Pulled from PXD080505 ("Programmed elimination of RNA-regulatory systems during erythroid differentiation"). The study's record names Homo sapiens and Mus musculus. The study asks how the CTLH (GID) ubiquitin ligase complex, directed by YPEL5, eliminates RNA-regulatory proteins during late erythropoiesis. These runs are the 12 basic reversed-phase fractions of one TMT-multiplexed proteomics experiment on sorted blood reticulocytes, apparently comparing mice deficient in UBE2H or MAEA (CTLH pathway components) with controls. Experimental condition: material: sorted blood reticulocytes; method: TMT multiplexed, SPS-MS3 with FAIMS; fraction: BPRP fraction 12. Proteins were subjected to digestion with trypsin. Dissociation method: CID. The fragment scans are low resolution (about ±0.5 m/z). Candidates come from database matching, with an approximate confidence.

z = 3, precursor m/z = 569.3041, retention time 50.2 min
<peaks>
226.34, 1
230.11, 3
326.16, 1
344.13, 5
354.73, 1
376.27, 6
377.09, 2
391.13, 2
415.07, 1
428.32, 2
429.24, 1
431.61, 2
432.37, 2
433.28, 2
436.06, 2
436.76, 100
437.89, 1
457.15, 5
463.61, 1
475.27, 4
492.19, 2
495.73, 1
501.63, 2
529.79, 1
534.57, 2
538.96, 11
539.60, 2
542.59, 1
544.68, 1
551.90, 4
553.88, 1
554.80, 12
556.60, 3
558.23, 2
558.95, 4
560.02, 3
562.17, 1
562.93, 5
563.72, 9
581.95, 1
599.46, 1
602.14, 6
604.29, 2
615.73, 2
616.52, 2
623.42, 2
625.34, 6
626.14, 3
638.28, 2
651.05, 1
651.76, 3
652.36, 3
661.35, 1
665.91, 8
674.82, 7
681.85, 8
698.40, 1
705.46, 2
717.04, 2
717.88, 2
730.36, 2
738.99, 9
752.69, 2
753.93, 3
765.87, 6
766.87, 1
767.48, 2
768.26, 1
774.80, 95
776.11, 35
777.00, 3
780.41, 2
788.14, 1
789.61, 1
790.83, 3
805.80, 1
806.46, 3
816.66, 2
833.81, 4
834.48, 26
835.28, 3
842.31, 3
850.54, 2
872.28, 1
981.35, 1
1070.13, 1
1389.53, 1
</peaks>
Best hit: not identified
Neutral mass: 1704.890 Da